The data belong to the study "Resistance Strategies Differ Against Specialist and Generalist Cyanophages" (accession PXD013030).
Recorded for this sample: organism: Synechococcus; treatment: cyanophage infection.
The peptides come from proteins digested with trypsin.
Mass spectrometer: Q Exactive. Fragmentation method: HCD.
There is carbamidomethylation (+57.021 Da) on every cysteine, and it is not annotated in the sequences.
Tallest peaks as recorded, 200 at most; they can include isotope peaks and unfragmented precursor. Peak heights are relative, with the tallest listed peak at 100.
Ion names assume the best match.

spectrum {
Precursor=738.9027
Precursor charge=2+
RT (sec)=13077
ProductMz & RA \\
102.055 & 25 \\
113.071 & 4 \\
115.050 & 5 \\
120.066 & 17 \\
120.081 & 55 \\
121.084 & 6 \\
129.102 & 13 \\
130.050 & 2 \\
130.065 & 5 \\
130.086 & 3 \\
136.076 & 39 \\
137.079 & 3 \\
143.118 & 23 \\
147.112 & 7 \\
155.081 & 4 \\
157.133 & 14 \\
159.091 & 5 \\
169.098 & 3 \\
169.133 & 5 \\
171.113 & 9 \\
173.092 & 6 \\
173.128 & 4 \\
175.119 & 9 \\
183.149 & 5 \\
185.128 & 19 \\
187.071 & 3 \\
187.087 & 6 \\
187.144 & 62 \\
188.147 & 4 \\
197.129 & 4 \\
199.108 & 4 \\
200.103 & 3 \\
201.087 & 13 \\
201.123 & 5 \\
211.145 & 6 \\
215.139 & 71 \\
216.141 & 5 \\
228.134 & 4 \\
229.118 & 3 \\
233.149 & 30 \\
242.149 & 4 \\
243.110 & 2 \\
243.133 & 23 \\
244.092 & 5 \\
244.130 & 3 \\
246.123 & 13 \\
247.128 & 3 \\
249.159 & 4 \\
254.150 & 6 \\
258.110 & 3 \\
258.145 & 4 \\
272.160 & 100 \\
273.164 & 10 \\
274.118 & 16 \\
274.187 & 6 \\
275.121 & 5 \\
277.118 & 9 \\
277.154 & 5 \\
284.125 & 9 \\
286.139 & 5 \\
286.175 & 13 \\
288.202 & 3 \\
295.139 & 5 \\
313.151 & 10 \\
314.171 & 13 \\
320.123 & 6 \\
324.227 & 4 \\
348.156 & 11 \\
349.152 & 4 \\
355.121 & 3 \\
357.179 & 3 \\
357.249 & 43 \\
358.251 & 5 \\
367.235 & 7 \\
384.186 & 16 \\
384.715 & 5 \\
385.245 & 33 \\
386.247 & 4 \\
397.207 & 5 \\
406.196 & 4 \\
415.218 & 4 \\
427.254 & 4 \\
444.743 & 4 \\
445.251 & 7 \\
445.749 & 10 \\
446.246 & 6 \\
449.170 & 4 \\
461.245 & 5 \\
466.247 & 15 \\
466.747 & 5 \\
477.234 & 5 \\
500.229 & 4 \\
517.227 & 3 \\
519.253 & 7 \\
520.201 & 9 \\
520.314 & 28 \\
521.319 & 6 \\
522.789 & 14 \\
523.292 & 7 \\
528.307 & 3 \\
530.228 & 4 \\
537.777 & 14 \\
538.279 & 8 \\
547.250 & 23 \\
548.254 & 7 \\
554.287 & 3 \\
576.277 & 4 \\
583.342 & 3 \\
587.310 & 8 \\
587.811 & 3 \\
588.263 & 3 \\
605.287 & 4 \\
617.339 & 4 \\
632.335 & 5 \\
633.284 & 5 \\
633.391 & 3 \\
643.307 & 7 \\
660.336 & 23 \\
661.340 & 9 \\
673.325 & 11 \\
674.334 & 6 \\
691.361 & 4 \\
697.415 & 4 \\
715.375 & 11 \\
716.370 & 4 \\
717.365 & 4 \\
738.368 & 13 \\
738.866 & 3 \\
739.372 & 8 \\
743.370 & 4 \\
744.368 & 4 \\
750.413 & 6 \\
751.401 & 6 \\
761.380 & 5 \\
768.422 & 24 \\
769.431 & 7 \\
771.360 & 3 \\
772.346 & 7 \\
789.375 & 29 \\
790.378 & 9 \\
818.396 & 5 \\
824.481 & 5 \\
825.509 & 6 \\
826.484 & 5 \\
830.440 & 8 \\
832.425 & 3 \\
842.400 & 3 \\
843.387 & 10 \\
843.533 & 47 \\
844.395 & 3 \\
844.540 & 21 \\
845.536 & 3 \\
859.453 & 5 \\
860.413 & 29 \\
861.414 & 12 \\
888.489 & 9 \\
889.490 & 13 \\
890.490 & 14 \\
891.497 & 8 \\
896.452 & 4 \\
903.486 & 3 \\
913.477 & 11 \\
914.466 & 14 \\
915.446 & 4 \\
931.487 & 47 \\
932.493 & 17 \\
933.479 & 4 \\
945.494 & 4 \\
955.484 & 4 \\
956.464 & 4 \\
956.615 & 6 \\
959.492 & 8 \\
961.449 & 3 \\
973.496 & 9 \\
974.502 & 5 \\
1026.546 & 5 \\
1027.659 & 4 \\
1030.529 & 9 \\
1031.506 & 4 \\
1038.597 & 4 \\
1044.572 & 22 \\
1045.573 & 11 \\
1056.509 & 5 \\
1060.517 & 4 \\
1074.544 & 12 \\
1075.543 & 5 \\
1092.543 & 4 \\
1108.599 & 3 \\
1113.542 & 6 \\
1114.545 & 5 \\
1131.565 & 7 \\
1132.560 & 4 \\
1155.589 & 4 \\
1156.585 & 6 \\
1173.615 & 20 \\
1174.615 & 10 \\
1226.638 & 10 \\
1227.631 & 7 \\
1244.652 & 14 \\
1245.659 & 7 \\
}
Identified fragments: y1 at 120.066; y2 at 233.149; b2 at 215.139; b3 at 272.160; b4 at 385.245; b6 at 583.342; b8 at 768.422; b9 at 931.487; b10 at 1044.572; b11 at 1173.615; b12 at 1244.652; y1-H2O at 102.055; y3-H2O at 286.175; y4-H2O at 415.218; y5-H2O at 528.307; y6-H2O at 691.361; y10-H2O at 1074.544; b2-H2O at 197.129; b3-H2O at 254.150; b4-H2O at 367.235; b8-H2O at 750.413; b8-NH3 at 751.401; b9-H2O at 913.477; b9-NH3 at 914.466; b11-NH3 at 1156.585; b12-H2O at 1226.638; a2 at 187.144; a4 at 357.249; internal LG-CO at 143.118; internal AL-CO at 157.133; internal LG at 171.113; internal EA-CO at 173.092; internal LP-CO at 183.149; internal AL at 185.128; internal PT at 199.108; internal EA at 201.087; internal LP at 211.145; internal IE at 243.133; internal YI-CO at 249.159; internal YI at 277.154; internal PTN-H2O at 295.139; internal PTN at 313.151; internal IEA at 314.171; internal NAY at 349.152; internal PTNA at 384.186; internal YIE at 406.196; internal IEAL at 427.254; internal AYIE at 477.234; internal PTNAY at 547.250; internal PTNAYI at 660.336; Y immonium at 136.076; Y immonium 13C at 137.079; a2 13C at 188.147; b2 13C at 216.141; b3 13C at 273.164; a4 13C at 358.251; b4 13C at 386.247; internal PTNAY 13C at 548.254; internal PTNAYI 13C at 661.340; b8 13C at 769.431; b9 13C at 932.493; b10 13C at 1045.573; y10-H2O 13C at 1075.543; b11 13C at 1174.615; b12-H2O 13C at 1227.631; b12 13C at 1245.659
Candidate: TLGLPTNAYIEALT
Match confidence: 0.99
Close rivals: none
Chemical formula: C67H109N15O22
Matched intensity: 51%
Cleavages seen: 10 of 13
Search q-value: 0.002
Order not fixed by the main ion series: T1-L2, P5-T6, N7-A8